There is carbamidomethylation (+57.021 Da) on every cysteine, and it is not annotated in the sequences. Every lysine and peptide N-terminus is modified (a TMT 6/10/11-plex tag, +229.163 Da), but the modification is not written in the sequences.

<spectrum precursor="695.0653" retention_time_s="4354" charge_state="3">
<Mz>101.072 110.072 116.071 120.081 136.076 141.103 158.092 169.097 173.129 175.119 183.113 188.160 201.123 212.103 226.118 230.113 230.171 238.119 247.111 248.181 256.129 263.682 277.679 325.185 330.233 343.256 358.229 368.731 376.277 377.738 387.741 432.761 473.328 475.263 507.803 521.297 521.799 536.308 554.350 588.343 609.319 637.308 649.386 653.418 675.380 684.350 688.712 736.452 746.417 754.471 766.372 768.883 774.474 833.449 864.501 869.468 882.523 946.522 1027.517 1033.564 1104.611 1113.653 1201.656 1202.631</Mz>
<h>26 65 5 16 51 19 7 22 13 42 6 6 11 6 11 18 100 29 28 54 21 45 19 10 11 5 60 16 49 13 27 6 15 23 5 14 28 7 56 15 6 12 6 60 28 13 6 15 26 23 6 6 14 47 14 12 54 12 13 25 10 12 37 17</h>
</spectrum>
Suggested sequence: QPVVTQPASLSASLGATAR
Confidence in the match: firm
Also possible: -
Modifications: only the fixed ones
Molecular formula: C87[13C]4H156N25[15N]O29
Calculated monoisotopic mass: 2082.1636 Da
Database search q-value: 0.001
Neutral mass: 2082.174 Da
Order taken from the database: P2-V3, S9-L10, G15-A18
Assigned peaks: 101.07 is Q immonium | 158.09 is y(1)-17 | 175.12 is y(1) | 212.10 is internal GAT-18 | 230.11 is internal GAT | 230.17 is cleaved tag | 238.12 is internal PAS-18 | 256.13 is internal PAS | 330.23 is a(1) | 358.23 is b(1) | 475.26 is y(5) | 554.35 is b(3) | 588.34 is y(6) | 653.42 is b(4) | 675.38 is y(7) | 736.45 is b(5)-18 | 746.42 is y(8) | 754.47 is b(5) | 833.45 is y(9) | 882.52 is b(6) | 1033.56 is y(11) | 1104.61 is y(12) | 1201.66 is y(13)

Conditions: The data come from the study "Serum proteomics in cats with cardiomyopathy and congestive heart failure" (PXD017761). Species: Felis catus. Conditions of this sample: material: serum. Enzymatic digestion was performed using trypsin. Instrument | Q Exactive.